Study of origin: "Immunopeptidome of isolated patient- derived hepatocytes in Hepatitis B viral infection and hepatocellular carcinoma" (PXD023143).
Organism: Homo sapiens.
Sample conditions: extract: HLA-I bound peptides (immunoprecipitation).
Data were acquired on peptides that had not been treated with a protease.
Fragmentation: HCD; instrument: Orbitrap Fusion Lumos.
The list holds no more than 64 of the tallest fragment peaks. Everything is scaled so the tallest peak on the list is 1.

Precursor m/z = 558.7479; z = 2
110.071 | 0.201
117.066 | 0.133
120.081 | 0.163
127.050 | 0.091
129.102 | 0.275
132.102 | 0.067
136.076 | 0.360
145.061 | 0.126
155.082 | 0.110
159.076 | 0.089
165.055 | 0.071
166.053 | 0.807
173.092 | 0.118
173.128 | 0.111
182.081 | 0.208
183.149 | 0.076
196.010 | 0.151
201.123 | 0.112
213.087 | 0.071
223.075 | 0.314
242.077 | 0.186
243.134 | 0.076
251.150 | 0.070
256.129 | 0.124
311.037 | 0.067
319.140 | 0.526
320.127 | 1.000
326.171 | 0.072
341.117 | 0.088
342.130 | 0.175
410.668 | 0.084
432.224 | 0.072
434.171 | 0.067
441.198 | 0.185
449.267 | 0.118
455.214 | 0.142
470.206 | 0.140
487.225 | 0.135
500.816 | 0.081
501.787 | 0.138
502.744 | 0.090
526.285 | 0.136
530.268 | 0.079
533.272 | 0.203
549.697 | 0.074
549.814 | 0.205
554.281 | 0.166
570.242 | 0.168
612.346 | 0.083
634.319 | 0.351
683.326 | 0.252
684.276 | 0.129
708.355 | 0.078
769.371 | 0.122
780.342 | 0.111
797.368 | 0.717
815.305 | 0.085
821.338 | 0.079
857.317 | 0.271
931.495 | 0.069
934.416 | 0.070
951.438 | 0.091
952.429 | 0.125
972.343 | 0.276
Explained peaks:
166.053 → y1
223.075 → y2
320.127 → y3
434.171 → y4
326.171 → b3
455.214 → b4
554.281 → b5
683.326 → b6
797.368 → b7
951.438 → b9
159.076 → y2-CH4SO
256.129 → y3-CH4SO
780.342 → b7-NH3
934.416 → b9-NH3
183.149 → a2
526.285 → a5
769.371 → a7
342.130 → internal-PDE
441.198 → internal-PDEV
570.242 → internal-PDEVE
Call: LPDEVENPGM(ox)
Estimated confidence: near certain
Modifications: oxidation on M10
Error: +0.7 ppm
Intensity explained: 44%
Precursor neutral mass: 1115.481 Da